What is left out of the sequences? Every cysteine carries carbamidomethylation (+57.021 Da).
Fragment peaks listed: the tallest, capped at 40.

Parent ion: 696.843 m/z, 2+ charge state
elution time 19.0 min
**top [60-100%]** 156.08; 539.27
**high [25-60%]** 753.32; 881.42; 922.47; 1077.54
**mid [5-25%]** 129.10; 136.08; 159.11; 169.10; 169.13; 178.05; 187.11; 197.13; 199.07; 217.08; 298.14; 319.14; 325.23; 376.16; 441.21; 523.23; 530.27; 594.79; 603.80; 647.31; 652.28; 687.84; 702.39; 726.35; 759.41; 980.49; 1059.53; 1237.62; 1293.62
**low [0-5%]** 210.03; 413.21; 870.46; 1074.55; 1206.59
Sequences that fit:
1. VSEPVKTEFGYH | 99%
Modifications: none | Elemental formula: C64H93N15O20 | Theoretical neutral mass: 1391.6721 Da | Matched intensity: 87% | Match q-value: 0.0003 | Neutral mass: 1391.671 Da | Residues the ladder does not order: none
Ion assignments: imm Y at 136.08, y1 at 156.08, a2 at 159.11, b2-H2O at 169.10, PV-CO internal at 169.13, b2 at 187.11, PV internal at 197.13, SE-H2O internal at 199.07, SE internal at 217.08, b3-H2O at 298.14, y2 at 319.14, PVK internal at 325.23, y3 at 376.16, b4 at 413.21, y7++ at 441.21, y4 at 523.23, y9-H2O++ at 530.27, y9++ at 539.27, y10-H2O++ at 594.79, y10++ at 603.80, y11++ at 647.31, y5 at 652.28, precursor-H2O++ at 687.84, PVKTEF internal at 702.39, y6 at 753.32, b8 at 870.46, y7 at 881.42, y8 at 980.49, y9-H2O at 1059.53, b10 at 1074.55, y9 at 1077.54, y10 at 1206.59, b11 at 1237.62, y11 at 1293.62

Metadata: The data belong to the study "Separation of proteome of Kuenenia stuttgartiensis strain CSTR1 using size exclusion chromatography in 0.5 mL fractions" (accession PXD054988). Biological source: Candidatus Kuenenia stuttgartensis. Conditions of this sample: run type: fraction series; strain: CSTR1; material: cell extract; extract: size exclusion fraction F3 (0.5 mL); fraction: F3. Enzyme used for proteolysis: trypsin. Instrument used: Orbitrap Fusion. Fragmentation used: HCD.